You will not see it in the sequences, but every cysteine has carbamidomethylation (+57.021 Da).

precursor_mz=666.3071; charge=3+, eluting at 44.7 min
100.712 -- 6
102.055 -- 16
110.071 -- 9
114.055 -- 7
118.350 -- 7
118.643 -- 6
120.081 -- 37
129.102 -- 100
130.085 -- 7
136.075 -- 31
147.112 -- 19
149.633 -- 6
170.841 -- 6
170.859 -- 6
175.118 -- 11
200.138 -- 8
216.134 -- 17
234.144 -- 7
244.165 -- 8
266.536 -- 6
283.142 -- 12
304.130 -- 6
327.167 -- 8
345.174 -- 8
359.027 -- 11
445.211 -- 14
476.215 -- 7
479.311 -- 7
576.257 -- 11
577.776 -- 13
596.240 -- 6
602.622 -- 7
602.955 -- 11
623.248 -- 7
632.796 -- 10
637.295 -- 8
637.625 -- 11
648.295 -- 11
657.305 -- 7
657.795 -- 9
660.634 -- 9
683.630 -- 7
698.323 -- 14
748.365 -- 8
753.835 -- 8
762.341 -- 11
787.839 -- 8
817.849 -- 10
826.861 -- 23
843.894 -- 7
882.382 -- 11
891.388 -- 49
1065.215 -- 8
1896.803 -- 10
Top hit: SKEEQMLFDENGERER (confidence 99%)
Modifications: none
Precursor error: +1.9 ppm
Measured neutral mass: 1995.899 Da
Residues the ladder does not order: F8-D9, E10-E15
Interpreted peaks:
E immonium 102.055
F immonium 120.081
y1 175.118
b2 216.134
b3-18 327.167
b3 345.174
y7^2 445.211
y9^2 576.257
y10^2 632.796
y15^3 637.295
y15^3 M+1 637.625
p-17^3 660.634
y11^2 698.323
y12-17^2 753.835
y12^2 762.341
y13-18^2 817.849
y13^2 826.861
y14-18^2 882.382
y14^2 891.388

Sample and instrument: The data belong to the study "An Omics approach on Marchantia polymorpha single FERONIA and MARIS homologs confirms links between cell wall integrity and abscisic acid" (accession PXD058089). The sample originates from Marchantia polymorpha. The sample: run type: fraction series; material: thallus with rhizoids; pooled conditions: Tak-1, Tak-2, Mpfer-1, Mpmri-1; extract: strong cation exchange fractionation; fraction: SCX fraction 8. Proteins were subjected to digestion with trypsin. For these measurements the instrument was Q Exactive Plus and fragmentation was done by HCD.